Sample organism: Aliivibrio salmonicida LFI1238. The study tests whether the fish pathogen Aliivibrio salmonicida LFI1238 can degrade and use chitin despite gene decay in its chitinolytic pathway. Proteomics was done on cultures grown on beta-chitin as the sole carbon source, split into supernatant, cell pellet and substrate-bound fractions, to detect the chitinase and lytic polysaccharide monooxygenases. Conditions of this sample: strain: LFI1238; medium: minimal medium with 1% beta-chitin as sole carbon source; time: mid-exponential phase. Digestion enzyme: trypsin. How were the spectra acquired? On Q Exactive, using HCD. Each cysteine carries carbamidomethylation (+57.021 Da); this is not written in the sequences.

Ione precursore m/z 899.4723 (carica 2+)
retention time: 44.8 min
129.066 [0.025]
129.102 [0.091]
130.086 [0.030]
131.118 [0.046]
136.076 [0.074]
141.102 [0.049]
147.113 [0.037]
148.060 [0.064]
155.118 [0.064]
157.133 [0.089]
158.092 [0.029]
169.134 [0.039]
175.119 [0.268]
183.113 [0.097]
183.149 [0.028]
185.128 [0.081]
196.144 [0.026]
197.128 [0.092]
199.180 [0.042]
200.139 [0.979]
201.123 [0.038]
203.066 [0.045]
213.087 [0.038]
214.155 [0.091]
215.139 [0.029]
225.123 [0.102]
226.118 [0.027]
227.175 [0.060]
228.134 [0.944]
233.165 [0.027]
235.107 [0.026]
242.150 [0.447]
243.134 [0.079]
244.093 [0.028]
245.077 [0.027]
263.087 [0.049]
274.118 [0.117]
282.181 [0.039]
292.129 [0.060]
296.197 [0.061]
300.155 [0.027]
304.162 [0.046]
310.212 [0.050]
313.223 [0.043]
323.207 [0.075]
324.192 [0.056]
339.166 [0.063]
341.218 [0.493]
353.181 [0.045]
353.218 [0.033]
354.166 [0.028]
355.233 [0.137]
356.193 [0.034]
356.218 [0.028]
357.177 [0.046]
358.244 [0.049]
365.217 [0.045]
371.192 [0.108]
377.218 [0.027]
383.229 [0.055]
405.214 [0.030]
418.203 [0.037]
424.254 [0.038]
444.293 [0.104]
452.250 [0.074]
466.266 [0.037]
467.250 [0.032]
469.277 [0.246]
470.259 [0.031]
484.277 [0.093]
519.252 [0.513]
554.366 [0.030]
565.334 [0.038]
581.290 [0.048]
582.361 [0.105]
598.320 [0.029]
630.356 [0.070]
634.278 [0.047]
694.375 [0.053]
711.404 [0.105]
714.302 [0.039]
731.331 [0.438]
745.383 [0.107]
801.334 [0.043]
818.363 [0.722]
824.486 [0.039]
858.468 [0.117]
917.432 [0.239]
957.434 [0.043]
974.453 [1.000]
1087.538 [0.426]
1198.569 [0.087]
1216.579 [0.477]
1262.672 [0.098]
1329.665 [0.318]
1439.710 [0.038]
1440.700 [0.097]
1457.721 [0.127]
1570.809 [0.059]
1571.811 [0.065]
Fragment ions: y1-17 = 158.09, y1 = 175.12, int. IL-28 = 199.18, a2 = 200.14, int. PD = 213.09, int. LQ-28 = 214.16, int. IE-28 = 215.14, int. IE-18 = 225.12, int. IL = 227.18, b2 = 228.13, int. LQ = 242.15, int. IE = 243.13, int. NE = 244.09, int. ELG = 300.16, y2 = 304.16, a3 = 313.22, b3-18 = 323.21, b3-17 = 324.19, b3 = 341.22, int. QIE-18 = 353.18, int. ILQ = 355.23, int. IEL = 356.22, int. QIE = 371.19, y3 = 418.20, b4-17 = 452.25, b4 = 469.28, int. LQIE = 484.28, y4 = 519.25, a5 = 554.37, b5-17 = 565.33, b5 = 582.36, y5 = 634.28, b6-17 = 694.38, b6 = 711.40, y6-17 = 714.30, y6 = 731.33, y7-17 = 801.33, y7 = 818.36, b7 = 824.49, y8 = 917.43, y9-17 = 957.43, y9 = 974.45, y10 = 1087.54, y11-18 = 1198.57, y11 = 1216.58, b12-17 = 1262.67, y12 = 1329.67, y13-18 = 1439.71, y13-17 = 1440.70, y13 = 1457.72, y14 = 1570.81, y14 13C = 1571.81
Candidates, best first:
  NILQIELGVSPDTNER (confidence 99%)
Monoisotopic mass: 1796.9268 Da
Precursor error: +1.8 ppm
Matched intensity: 80%
Protein match: Ribosomal RNA large subunit methyltransferase J (rlmJ, B6EP80)
Species: Aliivibrio salmonicida
Precursor neutral mass: 1796.930 Da
Stretches of unproven order: N1-I2